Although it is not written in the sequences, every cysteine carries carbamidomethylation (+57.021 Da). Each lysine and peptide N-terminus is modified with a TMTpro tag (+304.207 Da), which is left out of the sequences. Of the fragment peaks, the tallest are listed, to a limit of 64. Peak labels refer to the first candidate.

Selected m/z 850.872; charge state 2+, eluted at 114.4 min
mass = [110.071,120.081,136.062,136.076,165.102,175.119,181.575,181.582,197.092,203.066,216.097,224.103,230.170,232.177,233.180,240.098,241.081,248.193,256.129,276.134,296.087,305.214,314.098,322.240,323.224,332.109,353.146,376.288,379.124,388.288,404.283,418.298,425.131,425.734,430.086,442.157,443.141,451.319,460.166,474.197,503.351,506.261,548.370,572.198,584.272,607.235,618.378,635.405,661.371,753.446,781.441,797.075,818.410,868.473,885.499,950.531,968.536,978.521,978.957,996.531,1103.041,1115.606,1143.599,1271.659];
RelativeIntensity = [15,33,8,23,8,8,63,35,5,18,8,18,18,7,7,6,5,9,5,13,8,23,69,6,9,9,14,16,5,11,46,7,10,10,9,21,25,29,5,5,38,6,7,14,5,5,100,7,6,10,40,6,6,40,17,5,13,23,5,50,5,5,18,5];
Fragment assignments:
* 430.086 = y(3)
* 404.283 = b(1)
* 503.351 = b(2)
* 618.378 = b(3)
* 781.441 = b(4)
* 868.473 = b(5)
* 996.531 = b(6)
* 1143.599 = b(7)
* 1271.659 = b(8)
* 203.066 = y(2)-98
* 332.109 = y(3)-98
* 460.166 = y(4)-98
* 607.235 = y(5)-98
* 978.521 = b(6)-18
* 376.288 = a(1)
* 753.446 = a(4)
* 968.536 = a(6)
* 1115.606 = a(7)
* 216.097 = internal-SQ
* 276.134 = internal-QF
* 120.081 = F immonium
* 136.076 = Y immonium
* 305.214 = tag ion
Proposed peptides:
1) VVDYSQFQES[+79.9663]D | secure, 99%
Mods: phosphorylation on S10 | Elemental formula: C65[13C]7H107N14[15N]2O29P | Theoretical neutral mass: 1699.7303 Da | Explained intensity: 51% | Bond coverage: 8 of 10 | Measured neutral mass: 1699.729 Da

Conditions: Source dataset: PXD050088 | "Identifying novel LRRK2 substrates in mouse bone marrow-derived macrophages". The sample was prepared from Mus musculus. Sample details: material: bone marrow-derived macrophages. The digesting enzyme was trypsin. MS2 spectra: HCD, acquired on Orbitrap Eclipse.